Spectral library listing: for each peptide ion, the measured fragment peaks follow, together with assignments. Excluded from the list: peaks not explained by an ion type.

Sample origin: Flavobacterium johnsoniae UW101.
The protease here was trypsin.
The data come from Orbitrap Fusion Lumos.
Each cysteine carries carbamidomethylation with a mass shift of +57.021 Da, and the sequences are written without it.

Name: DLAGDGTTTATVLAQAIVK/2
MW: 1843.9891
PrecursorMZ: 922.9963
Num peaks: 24
147.112 12 y1
185.129 7 internal LA
200.101 7 internal AQ
201.122 100 a2
229.117 71 b2
244.092 12 internal AGD
246.181 19 y2
271.138 11 internal AQA
272.160 9 a3
300.155 21 b3
313.186 18 internal LAQ
357.175 14 b4
384.222 16 internal LAQA
430.299 15 y4
529.227 8 b6
558.360 9 y5
612.259 10 b7-18
629.395 37 y6
742.478 25 y7
841.548 15 y8
942.594 32 y9
1013.629 24 y10
1114.677 27 y11
1215.721 22 y12
ID confidence: 99%